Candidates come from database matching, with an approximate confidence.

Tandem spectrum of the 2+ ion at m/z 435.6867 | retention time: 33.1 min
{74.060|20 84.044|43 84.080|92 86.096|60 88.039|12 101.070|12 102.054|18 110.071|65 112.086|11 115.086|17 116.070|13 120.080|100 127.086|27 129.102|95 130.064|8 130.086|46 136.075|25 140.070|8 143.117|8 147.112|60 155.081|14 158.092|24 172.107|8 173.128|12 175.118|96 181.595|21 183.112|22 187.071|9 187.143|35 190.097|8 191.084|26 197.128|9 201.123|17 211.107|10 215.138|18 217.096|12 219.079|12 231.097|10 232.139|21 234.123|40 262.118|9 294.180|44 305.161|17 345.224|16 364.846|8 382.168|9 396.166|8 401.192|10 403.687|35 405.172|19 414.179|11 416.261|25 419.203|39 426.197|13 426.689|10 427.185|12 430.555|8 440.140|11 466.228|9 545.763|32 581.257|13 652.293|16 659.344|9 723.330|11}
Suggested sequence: M[Oxidation]AADGDFK - 99%
Mods: oxidation on M1 | Elemental formula: C36H55N9O14S | Bonds covered: 6 of 7 | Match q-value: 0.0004 | Source protein: Galectin-1 (LGALS1, P09382) | Organism: Homo sapiens | Measured neutral mass: 869.359 Da
Peak identities:
147.11 y1
294.18 y2
466.23 y4
581.26 y5
652.29 y6
723.33 y7
219.08 b2
129.10 y1-H2O
130.09 y1-NH3
155.08 b2-CH4SO
191.08 a2
262.12 a3
403.69 p-CH4SO^2+
84.08 Imm-K-NH3
88.04 Imm-D
120.08 Imm-F

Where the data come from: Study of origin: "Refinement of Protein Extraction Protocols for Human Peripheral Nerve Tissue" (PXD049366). The specimen is from Homo sapiens. Experimental condition: material: sural nerve tissue, fresh frozen; extract: RIPA buffer then 8 M urea, Bullet Blender; dose: 10000 µg tissue. Protease used: trypsin. The measurements used Orbitrap Eclipse as the mass spectrometer and HCD for fragmentation.